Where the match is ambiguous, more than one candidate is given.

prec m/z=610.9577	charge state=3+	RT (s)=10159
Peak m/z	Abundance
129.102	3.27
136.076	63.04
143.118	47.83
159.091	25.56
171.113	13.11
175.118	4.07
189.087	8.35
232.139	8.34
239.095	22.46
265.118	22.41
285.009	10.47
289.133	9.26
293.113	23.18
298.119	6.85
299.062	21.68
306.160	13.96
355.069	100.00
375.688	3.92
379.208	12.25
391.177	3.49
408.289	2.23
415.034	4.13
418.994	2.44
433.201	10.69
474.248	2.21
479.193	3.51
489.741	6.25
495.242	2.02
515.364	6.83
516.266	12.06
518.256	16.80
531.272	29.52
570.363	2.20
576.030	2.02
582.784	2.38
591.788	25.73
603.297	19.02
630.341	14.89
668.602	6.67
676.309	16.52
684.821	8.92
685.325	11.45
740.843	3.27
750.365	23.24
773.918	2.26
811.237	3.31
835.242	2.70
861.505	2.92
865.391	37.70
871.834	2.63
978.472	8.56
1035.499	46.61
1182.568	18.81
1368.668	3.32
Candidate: GIYEWFGIDFSHFGR [99%]
Mods: none; Share of listed intensity explained: 63%; Bonds covered: 12 of 14; From protein: Methionine--tRNA ligase, cytoplasmic (mars-1, Q20970); Observed mass: 1829.851 Da; Residues the ladder does not order: G1-I2, Y3-E4
Peaks accounted for: [(175.118, "y1"), (232.139, "y2"), (379.208, "y3"), (516.266, "y4"), (603.297, "y5"), (750.365, "y6"), (375.688, "y6++"), (865.391, "y7"), (433.201, "y7++"), (978.472, "y8"), (489.741, "y8++"), (1035.499, "y9"), (518.256, "y9++"), (1182.568, "y10"), (591.788, "y10++"), (684.821, "y11++"), (171.113, "b2"), (582.784, "y10-H2O++"), (676.309, "y11-NH3++"), (740.843, "y12-NH3++"), (143.118, "a2"), (265.118, "int. YE-CO"), (293.113, "int. YE"), (391.177, "int. WFG"), (479.193, "int. YEW"), (136.076, "Imm-Y"), (159.091, "Imm-W"), (685.325, "y11++ iso1")]

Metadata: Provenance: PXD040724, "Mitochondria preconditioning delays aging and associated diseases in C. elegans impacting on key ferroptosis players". The material is from Caenorhabditis elegans. Sample conditions: material: whole worms; extract: tryptic digest of worm lysate. Digestion enzyme: trypsin. Recorded on Q Exactive.